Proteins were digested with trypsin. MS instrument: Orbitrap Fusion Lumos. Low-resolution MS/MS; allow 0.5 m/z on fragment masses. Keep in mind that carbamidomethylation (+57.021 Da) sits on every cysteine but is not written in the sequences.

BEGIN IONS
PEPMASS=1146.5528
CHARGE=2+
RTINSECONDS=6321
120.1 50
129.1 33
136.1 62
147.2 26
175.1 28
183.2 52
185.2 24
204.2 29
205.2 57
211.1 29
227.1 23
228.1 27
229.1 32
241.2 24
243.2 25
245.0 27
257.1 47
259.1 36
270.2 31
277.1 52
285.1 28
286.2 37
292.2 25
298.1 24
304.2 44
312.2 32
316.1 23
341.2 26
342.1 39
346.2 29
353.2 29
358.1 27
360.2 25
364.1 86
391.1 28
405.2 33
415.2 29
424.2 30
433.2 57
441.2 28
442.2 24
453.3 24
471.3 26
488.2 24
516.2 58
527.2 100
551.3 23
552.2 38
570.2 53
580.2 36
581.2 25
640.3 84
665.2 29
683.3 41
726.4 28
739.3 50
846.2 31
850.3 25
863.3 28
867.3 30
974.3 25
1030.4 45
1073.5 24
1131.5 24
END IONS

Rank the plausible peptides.
  FGVEM[Oxidation]PITEEIYQVLYCGK, 99%

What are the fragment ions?
y4 (527.2) | y3 (364.1) | y5 (640.3) | imm. Y (136.1) | b2 (205.2) | b4 (433.2) | y6 (739.3) | y8 (1030.4) | b3 (304.2) | b3-H2O (286.2) | b5 (580.2) | y1-H2O (129.1) | a4 (405.2) | y7 (867.3) | y2 (204.2) | y3-H2O (346.2) | b4-H2O (415.2) | y1 (147.2) | y7-NH3 (850.3) | b10-H2O (1131.5)

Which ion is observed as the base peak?
The ion y4 gives the peak at m/z 527.2; it corresponds to the last 4 residues (YCGK), charge 1+.

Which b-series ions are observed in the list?
b2, b3, b4 and b5.

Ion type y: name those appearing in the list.
y1, y2, y3, y4, y5, y6, y7 and y8.